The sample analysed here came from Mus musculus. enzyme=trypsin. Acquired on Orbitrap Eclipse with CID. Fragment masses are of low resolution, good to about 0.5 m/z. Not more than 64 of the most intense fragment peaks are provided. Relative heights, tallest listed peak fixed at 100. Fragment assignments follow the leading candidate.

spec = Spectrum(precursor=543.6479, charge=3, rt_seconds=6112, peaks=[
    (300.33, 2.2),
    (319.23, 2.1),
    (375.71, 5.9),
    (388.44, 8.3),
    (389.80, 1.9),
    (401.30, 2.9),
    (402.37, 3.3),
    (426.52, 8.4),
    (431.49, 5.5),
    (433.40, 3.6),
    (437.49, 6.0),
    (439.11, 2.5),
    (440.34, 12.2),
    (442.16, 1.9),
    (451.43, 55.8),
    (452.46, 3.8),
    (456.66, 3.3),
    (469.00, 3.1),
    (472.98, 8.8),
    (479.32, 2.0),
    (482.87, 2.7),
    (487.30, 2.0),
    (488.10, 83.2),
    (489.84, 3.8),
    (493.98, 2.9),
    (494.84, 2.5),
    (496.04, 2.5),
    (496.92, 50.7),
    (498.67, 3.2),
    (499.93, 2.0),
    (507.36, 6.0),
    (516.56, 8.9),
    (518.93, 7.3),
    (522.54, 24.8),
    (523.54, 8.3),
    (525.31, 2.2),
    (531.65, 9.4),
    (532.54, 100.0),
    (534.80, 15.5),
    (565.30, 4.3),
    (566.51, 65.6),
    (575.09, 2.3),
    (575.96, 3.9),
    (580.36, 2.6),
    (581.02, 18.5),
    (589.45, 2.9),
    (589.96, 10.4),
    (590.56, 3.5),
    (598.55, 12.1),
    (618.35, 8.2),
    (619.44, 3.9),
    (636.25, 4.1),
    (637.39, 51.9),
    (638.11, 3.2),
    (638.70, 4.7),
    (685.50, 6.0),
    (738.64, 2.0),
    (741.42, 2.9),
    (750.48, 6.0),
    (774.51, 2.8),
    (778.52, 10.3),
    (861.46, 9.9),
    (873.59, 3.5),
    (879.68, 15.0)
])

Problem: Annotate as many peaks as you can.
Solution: y1 (451.43), y2 (566.51), y3 (637.39), y5 2+ (426.52), b3 (778.52), b4 (879.68), b4 2+ (440.34), b5 2+ (496.92), b6 2+ (532.54), b7 2+ (589.96), b4-H2O (861.46), b5-H2O 2+ (488.10), b7-H2O 2+ (581.02), y1 isotope (452.46)

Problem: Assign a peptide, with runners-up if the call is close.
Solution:
1. (tmtpro)-WTWTIADK(tmtpro)	0.99

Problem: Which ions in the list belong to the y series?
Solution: y1, y2, y3 and y5.

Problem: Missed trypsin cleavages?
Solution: Missed sites: 0.

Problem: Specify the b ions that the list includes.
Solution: b3, b4, b5, b6 and b7.